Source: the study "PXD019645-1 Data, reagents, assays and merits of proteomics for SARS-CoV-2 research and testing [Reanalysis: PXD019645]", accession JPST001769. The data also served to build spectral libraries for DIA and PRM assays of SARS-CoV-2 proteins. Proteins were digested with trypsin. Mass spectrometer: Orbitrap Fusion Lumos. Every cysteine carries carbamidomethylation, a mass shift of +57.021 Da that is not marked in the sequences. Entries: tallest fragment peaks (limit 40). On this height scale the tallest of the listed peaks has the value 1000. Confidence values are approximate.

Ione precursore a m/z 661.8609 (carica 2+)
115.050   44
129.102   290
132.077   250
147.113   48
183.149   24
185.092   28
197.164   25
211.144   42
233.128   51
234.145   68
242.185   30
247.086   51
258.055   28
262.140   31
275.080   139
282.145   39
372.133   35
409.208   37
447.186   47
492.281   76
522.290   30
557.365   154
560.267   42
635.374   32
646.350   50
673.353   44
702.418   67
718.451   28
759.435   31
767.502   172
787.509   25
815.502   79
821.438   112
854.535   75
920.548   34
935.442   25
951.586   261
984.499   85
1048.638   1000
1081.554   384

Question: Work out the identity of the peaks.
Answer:
ion	m/z
y1+ +K	147.113
y2+ +S	234.145
y5+ +PLI	557.365
y7+ +PL	767.502
y8+ +S	854.535
y9+ +P	951.586
y10+ +P	1048.638
b2+ +NC	275.080
b3+ +P	372.133
y1-H2O+	129.102
b2-NH3+	258.055
a2+	247.086
internal-PL-CO	183.149
internal-PS	185.092
internal-PL	211.144
internal-PPS	282.145
internal-PPSPL	492.281

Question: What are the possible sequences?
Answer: NCPPSPLPLISK
Match confidence: 0.99

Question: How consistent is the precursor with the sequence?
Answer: Calculation gives m/z 661.8605, hence an error of +0.6 ppm.

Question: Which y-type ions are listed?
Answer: y1, y2, y5, y7, y8, y9 and y10.